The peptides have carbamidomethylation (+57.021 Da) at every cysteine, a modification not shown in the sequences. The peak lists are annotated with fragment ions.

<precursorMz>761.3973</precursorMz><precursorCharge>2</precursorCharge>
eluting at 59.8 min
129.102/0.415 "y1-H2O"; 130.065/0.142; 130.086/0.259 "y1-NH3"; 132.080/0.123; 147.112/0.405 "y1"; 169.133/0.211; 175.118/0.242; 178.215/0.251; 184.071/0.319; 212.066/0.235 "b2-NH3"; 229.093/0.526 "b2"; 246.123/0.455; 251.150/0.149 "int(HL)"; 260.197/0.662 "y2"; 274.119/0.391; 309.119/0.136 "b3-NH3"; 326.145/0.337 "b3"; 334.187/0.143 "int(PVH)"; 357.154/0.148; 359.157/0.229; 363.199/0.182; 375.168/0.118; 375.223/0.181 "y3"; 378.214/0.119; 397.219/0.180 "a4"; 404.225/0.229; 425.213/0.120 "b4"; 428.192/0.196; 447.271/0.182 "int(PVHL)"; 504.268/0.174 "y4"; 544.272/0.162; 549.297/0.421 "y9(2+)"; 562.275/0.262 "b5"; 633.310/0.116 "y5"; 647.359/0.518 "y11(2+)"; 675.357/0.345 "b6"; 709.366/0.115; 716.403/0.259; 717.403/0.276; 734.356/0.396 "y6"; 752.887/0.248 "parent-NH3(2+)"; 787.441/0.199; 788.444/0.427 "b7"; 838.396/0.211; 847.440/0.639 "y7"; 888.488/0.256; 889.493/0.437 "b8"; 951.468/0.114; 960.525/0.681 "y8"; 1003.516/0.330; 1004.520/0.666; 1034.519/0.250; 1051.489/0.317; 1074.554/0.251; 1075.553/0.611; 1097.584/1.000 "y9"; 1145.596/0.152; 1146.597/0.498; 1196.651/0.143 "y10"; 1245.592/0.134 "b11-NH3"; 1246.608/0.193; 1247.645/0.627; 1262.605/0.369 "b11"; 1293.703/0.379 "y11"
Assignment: NNPVHLITEEDLK
Reliability: confident
Modified residues: none; Molecular formula: C66H108N18O23; Calculated mass: 1520.7835 Da; Bond coverage: 11 of 12; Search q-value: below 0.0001; Protein match: E3 UFM1-protein ligase 1 (UFL1, O94874); Residues: 390-402; Protein's organism: Homo sapiens; Observed mass: 1520.780 Da
Probably mixed in: SWTAADTAAQITQR (2+), giving y1 175.12, b2 274.12, b3 375.17, y3 404.23, y6 716.40, y7 787.44, y8 888.49, y9 1003.52, y10 1074.55, y11 1145.60

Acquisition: Sampled organism(s): Homo sapiens. The sample: material: retinal pigment epithelium, organelle-enriched fraction; clinical group: no AMD (Minnesota Grading System stage 1). Enzyme: trypsin. Source instrument: Orbitrap Fusion Lumos.